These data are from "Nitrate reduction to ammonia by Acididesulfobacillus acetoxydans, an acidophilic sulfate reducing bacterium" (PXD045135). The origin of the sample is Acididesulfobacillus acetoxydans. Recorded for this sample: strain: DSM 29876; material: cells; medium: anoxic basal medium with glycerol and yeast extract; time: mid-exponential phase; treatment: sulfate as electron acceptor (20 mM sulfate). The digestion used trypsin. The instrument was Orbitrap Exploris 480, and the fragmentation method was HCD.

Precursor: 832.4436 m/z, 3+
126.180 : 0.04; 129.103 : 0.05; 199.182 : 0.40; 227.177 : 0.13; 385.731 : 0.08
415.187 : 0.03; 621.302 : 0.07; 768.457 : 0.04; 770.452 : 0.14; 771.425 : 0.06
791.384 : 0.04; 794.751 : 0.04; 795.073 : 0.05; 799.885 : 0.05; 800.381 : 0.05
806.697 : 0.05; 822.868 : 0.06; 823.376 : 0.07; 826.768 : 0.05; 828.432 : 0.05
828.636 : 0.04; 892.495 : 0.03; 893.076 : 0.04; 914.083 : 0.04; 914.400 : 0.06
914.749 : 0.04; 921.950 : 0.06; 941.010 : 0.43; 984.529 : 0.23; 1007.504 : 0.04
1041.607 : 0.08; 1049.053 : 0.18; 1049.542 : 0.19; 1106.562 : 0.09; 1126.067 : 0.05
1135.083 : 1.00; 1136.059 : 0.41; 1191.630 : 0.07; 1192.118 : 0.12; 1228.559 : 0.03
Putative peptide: IIGDESPMTARPADSLAPGLEKAR
Reliability: 90%
Modifications: none; Chemical formula: C106H179N31O36S; Calculated monoisotopic mass: 2494.2850 Da; Mass error: +9.6 ppm; Matched intensity: 63%; Cleavages seen: 9 of 23; Taxon: Acididesulfobacillus acetoxydans; Neutral mass: 2494.309 Da; Stretches of unproven order: M8-D14, S15-A17, P18-R24
Annotated peaks: {"1135.083": "y(22)++", "941.010": "y(18)++", "199.182": "a(2)", "984.529": "y(19)++", "1049.053": "y(20)++", "770.452": "y(7)", "227.177": "b(2)", "1106.562": "y(21)++", "1041.607": "y(10)", "385.731": "y(7)++", "1191.630": "y(23)++", "1126.067": "y(22)-H2O++", "826.768": "prec-NH3+++", "794.751": "y(23)+++", "892.495": "y(17)++", "415.187": "int IGDE"}